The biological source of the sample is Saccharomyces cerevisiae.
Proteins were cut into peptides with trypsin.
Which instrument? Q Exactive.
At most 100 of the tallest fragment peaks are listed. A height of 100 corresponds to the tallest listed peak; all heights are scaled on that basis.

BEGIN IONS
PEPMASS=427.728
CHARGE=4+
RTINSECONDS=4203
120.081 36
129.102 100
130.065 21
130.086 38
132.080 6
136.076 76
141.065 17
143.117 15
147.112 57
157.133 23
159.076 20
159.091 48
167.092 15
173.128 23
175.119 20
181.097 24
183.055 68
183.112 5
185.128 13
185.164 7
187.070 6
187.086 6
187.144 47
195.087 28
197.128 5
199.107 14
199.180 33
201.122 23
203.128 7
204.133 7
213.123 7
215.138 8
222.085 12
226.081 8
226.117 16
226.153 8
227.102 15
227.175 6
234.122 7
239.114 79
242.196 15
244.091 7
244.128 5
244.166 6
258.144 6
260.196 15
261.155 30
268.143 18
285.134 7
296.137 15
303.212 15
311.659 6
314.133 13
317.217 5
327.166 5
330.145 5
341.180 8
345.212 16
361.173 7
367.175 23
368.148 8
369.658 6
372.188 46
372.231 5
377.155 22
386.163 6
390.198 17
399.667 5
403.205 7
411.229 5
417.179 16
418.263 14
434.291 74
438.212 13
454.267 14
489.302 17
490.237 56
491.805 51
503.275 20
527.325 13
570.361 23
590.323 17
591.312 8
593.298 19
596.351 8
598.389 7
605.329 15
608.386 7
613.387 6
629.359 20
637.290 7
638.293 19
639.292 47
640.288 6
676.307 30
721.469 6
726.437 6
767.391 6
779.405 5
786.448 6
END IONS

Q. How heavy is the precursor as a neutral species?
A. Using (m/z − 1.00728) × 4, the mass is 1706.883 Da.

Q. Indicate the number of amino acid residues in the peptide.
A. 15 amino acid residues.

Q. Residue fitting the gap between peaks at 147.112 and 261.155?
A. Here the gap is 114.043, a match for asparagine (N) with its residue mass of 114.043.

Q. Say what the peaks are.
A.
147.112	y(1)
261.155	y(2)
390.198	y(3)
629.359	y(11)²⁺
239.114	b(2)
129.102	y(1)-H2O
130.086	y(1)-NH3
244.128	y(2)-NH3
372.188	y(3)-H2O

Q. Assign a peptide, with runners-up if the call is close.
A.
1. THPDKIPESLSLENK (0.99)

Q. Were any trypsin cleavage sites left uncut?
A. Yes: after K5 (1 in all).

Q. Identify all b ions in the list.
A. b2.